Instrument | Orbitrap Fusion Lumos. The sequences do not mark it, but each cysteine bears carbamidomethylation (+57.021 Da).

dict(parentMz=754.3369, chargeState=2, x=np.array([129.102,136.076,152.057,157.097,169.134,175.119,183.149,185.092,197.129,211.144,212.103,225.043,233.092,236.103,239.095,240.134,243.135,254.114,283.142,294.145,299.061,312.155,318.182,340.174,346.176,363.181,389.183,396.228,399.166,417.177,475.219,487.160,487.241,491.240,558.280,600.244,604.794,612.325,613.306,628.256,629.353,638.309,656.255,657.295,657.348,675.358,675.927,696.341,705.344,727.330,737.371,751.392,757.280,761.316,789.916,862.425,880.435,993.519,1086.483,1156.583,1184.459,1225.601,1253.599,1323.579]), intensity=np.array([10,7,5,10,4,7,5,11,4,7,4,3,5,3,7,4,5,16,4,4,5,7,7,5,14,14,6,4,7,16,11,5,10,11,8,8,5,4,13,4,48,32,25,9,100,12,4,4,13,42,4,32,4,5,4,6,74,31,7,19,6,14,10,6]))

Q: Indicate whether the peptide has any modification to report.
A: Yes, it carries phosphorylation on S3.

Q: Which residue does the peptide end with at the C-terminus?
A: Arginine [R].

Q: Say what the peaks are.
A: 136.076 imm Y; 157.097 a2; 175.119 y1; 185.092 b2; 243.135 internal-IE; 254.114 b3-98; 363.181 y3; 417.177 b4-98; 491.240 y4; 613.306 y10-98^2+; 638.309 y5; 705.344 p-98^2+; 751.392 y6; 757.280 b6; 862.425 y7-18; 880.435 y7; 993.519 y8; 1156.583 y9; 1225.601 y10-98; 1323.579 y10

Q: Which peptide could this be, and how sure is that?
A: SPS(ph)YIELFQGMR
Estimated confidence: confident
Not ruled out: none found

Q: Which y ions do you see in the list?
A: y1, y3, y4, y5, y6, y7, y8, y9 and y10.

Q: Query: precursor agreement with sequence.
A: Theoretical m/z 754.3362; mass error +0.9 ppm.